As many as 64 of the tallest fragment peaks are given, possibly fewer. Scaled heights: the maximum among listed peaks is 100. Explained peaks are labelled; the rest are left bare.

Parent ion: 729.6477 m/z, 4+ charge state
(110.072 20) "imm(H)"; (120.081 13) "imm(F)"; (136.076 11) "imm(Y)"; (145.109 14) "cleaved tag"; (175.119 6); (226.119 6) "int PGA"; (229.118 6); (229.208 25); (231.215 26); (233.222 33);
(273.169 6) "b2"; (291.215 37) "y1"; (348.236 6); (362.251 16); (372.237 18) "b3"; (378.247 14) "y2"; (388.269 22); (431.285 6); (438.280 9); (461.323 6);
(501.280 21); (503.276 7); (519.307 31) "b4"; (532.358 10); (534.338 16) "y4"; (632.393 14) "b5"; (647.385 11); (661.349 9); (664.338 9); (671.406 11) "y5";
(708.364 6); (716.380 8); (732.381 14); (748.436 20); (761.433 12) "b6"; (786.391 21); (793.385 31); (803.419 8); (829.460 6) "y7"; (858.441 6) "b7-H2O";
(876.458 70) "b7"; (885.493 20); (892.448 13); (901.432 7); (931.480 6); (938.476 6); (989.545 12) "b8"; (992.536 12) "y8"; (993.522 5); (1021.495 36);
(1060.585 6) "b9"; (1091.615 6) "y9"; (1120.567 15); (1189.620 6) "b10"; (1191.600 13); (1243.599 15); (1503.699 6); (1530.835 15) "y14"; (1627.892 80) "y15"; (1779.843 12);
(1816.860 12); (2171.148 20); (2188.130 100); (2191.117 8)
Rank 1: [+144.1021]-GAVFIEDLAEVPPGATLVYSAHGVSK[+144.1021]
Assignment confidence: 99%
PTMs: an iTRAQ 4-plex tag on the N-terminus and an iTRAQ 4-plex tag on K26; Error: -2.3 ppm; Explained intensity: 41%; Taxon: Neisseria gonorrhoeae; Neutral mass: 2914.562 Da
Likely interfering peptide: [+144.1021]-AVGEYEVEVALHTDAVAK[+144.1021] (3+, m/z 730.40): y2 362.251; y3 461.323; b4 501.280; y4 532.358; y5 647.385; y6 748.436; b6 793.385; y7 885.493; b8 1021.495; b9 1120.567; b10 1191.600

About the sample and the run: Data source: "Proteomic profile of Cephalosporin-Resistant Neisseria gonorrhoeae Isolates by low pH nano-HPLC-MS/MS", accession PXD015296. The biological source of the sample is Neisseria gonorrhoeae. Conditions of this sample: material: cells; medium: GC agar; time: 20 h growth; extract: whole-cell lysate, tryptic peptides; itraq channels: reference strain ATCC 49226 (114) and three cephalosporin-resistant clinical isolates (115, 116, 117). enzyme=trypsin. Source instrument: Q Exactive.